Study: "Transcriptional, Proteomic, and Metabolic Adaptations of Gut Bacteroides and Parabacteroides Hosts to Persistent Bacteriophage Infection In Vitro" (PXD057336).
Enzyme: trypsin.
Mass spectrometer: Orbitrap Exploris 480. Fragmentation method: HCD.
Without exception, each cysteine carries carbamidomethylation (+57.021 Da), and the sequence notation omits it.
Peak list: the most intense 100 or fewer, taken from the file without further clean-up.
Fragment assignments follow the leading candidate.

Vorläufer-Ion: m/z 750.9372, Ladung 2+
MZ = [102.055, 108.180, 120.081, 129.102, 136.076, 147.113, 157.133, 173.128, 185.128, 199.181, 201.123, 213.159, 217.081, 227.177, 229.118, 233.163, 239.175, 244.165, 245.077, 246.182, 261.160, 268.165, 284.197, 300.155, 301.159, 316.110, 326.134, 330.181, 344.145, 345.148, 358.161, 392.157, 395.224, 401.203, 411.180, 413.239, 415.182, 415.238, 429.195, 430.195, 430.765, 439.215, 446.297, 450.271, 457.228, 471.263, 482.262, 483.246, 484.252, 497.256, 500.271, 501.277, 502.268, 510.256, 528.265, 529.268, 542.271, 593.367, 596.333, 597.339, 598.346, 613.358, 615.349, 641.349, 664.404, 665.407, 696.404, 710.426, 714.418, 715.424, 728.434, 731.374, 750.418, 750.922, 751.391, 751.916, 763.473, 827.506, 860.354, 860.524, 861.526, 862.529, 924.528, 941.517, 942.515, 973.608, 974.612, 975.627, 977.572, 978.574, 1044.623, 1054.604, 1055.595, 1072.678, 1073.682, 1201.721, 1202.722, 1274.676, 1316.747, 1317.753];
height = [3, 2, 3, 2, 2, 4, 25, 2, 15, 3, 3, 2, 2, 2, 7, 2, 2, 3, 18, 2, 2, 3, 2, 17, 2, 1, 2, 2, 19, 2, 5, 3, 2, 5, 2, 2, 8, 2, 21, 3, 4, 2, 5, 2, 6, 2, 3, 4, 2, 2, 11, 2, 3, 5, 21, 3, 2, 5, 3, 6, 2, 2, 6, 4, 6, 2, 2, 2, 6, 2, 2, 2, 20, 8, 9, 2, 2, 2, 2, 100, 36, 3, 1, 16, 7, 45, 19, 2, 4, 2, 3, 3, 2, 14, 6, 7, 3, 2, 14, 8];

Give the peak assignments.
102.06 -> imm E | 120.08 -> imm F | 129.10 -> y1-H2O | 147.11 -> y1 | 157.13 -> a2 | 173.13 -> internal SI-CO | 185.13 -> b2 | 201.12 -> internal SI | 213.16 -> internal VL | 217.08 -> internal DE-CO | 229.12 -> internal LD | 245.08 -> internal DE | 246.18 -> y2 | 268.17 -> internal PVA | 300.16 -> b3 | 301.16 -> b3 isotope | 326.13 -> internal DEV-H2O | 344.15 -> internal DEV | 345.15 -> internal DEV isotope | 358.16 -> internal LDE | 401.20 -> a4 | 429.20 -> b4 | 430.20 -> b4 isotope | 430.77 -> y8++ | 446.30 -> y4 | 457.23 -> internal LDEV | 500.27 -> a5 | 501.28 -> a5 isotope | 502.27 -> internal PVAFS | 510.26 -> b5-H2O | 528.27 -> b5 | 529.27 -> b5 isotope | 593.37 -> y5 | 613.36 -> a6 | 615.35 -> internal PVAFSI | 641.35 -> b6 | 664.40 -> y6 | 665.41 -> y6 isotope | 763.47 -> y7 | 860.52 -> y8 | 861.53 -> y8 isotope | 862.53 -> y8 2nd isotope | 973.61 -> y9 | 974.61 -> y9 isotope | 1072.68 -> y10 | 1073.68 -> y10 isotope | 1201.72 -> y11 | 1202.72 -> y11 isotope | 1316.75 -> y12 | 1317.75 -> y12 isotope

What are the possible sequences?
- ALDEVLPVAFSIVK	99%